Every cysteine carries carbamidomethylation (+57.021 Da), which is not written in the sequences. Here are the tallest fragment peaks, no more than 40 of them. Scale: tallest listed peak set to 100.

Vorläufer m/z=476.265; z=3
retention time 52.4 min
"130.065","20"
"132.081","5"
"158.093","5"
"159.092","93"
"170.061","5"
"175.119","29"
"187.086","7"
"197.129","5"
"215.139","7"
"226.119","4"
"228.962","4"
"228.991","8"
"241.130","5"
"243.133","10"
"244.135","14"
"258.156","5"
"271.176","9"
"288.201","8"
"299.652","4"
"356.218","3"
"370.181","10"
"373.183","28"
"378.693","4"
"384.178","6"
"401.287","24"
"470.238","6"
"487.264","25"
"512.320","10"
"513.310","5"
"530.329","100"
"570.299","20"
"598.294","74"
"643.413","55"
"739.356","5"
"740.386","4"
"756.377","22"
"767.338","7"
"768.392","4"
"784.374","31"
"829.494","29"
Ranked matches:
1. TRDPQWIELIR (confidence 99%)
Mods: none | Formula: C64H103N19O18 | Calculated mass: 1425.7728 Da | Bonds covered: 9 of 10 | Residues whose order the peaks leave open: T1-R2
Assignments: {"175.12": "y1", "288.20": "y2", "401.29": "y3", "530.33": "y4", "643.41": "y5", "829.49": "y6", "258.16": "b2", "373.18": "b3", "470.24": "b4", "598.29": "b5", "299.65": "b5++", "784.37": "b6", "570.30": "b9++", "158.09": "y1-NH3", "271.18": "y2-NH3", "512.32": "y4-H2O", "241.13": "b2-NH3", "384.18": "b6-NH3++", "756.38": "a6", "215.14": "internal IE-CO", "226.12": "internal PQ", "243.13": "internal IE", "356.22": "internal IEL", "159.09": "imm. W"}

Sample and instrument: The sample: organism: Metallosphaera javensis; material: whole cells; treatment: none (host monoculture). Digestion: trypsin. Precursors were fragmented using HCD; instrument: Orbitrap Exploris 480.